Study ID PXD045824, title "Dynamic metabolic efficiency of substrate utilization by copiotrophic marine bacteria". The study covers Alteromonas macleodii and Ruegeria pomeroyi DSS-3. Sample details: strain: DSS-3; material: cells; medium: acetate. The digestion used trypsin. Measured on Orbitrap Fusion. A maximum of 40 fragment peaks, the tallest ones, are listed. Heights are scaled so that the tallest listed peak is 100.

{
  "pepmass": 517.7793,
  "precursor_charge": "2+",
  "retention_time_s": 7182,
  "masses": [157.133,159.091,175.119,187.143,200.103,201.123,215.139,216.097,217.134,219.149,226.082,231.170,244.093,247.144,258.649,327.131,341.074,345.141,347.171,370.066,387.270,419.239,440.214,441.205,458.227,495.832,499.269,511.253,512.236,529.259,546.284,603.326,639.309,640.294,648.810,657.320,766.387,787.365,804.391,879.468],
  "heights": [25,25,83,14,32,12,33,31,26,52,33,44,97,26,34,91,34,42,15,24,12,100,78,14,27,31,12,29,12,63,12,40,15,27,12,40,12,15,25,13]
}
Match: NETLAQFVI
How sure: 0.99
Theoretical neutral mass: 1033.5444 Da | Explained intensity: 63% | Cleavages seen: 6 of 8 | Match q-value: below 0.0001 | Protein: L-threonine dehydratase (ilvA, Q5LWG1) | Residues: 400-408 | Species: Ruegeria pomeroyi | Precursor neutral mass: 1033.544 Da | Stretches of unproven order: N1-E2, V8-I9
Matched peaks: 187.143 (int TL-CO) | 200.103 (int AQ) | 215.139 (int TL) | 216.097 (a2) | 219.149 (int FV-CO) | 226.082 (b2-H2O) | 231.170 (y2) | 244.093 (b2) | 247.144 (int FV) | 327.131 (b3-H2O) | 345.141 (b3) | 347.171 (int AQF) | 440.214 (b4-H2O) | 441.205 (b4-NH3) | 458.227 (b4) | 511.253 (b5-H2O) | 512.236 (b5-NH3) | 529.259 (b5) | 639.309 (b6-H2O) | 640.294 (b6-NH3) | 657.320 (b6) | 787.365 (b7-NH3) | 804.391 (b7)